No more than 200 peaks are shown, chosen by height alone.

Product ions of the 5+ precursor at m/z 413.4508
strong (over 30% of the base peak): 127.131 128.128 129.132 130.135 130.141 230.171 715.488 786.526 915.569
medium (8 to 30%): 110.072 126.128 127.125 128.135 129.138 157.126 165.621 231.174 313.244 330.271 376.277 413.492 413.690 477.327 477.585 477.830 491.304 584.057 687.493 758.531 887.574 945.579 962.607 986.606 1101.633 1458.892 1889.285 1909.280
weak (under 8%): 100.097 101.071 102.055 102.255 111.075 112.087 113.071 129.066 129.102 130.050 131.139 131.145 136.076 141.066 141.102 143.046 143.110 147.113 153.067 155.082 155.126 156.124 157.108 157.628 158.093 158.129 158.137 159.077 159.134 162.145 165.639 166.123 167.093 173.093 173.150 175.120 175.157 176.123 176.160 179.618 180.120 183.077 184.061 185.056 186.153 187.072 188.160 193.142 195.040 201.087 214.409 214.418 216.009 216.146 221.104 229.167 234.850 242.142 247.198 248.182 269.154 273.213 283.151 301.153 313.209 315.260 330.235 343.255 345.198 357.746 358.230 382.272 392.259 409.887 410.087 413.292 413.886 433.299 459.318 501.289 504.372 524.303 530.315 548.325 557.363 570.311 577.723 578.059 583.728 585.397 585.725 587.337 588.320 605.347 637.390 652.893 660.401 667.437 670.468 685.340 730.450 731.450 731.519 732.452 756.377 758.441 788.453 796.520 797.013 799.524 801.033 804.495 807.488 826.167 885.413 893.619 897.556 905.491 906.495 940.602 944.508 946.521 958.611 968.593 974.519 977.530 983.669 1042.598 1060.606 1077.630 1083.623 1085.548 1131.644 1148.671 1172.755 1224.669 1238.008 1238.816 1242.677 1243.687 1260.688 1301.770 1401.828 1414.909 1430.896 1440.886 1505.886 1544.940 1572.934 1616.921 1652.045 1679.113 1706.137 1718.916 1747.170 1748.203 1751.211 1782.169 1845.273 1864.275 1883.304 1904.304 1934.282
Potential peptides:
  (tmt)-QK(tmt)AEADK(tmt)NDK(tmt) (0.99)
Modified residues: a TMT 6/10/11-plex tag on the N-terminus, a TMT 6/10/11-plex tag on K2, a TMT 6/10/11-plex tag on K7 and a TMT 6/10/11-plex tag on K10
Molecular formula: C78[13C]16H159N19[15N]4O27
Calculated monoisotopic mass: 2062.2194 Da
Matched intensity: 67%
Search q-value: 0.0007
Observed mass: 2062.218 Da
Marked peaks: y1 at 376.277, y2 at 491.304, y3 at 605.347, y4 at 962.607, y5 at 1077.630, y6 at 1148.671, b1 at 358.230, b2 at 715.488, b3 at 786.526, b4 at 915.569, b5 at 986.606, b6 at 1101.633, b7 at 1458.892, b8 at 1572.934, y3-H2O at 587.337, y3-NH3 at 588.320, y4-NH3 at 945.579, y5-NH3 at 1060.606, y5-H2O 2+ at 530.315, y6-NH3 at 1131.644, y7-NH3 at 1260.688, b4-H2O at 897.556, b5-H2O at 968.593, b6-H2O at 1083.623, b7-H2O at 1440.886, a1 at 330.235, a2 at 687.493, a3 at 758.531, a4 at 887.574, a5 at 958.611, a7 at 1430.896, a8 at 1544.940, int. AD-CO at 159.077, int. AE-CO at 173.093, int. AE-H2O at 183.077, int. AD at 187.072, int. AE at 201.087, imm Q at 101.071, imm E at 102.055, intact tag at 230.171, reporter at 126.128, reporter at 127.125, reporter at 127.131, reporter at 128.128, reporter at 128.135, reporter at 129.132, reporter at 129.138, reporter at 130.135, reporter at 130.141, reporter at 131.139, reporter at 131.145, intact tag 13C at 231.174

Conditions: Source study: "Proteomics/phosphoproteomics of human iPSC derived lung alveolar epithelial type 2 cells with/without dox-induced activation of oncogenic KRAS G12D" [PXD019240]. Organism(s): Homo sapiens. Sample details: strain: iPSC line with NKX2-1 GFP and SFTPC tdTomato reporters; material: iPSC-derived alveolar epithelial type 2 cells; genotype: doxycycline-inducible KRAS G12D in AAVS1; extract: whole proteome; tmt mix: doxycycline vs vehicle. Proteolysis was carried out with trypsin. Mass spectrometer used: Q Exactive HF-X. Processing: isotope clusters collapsed and converted to charge 1; other peaks left as measured.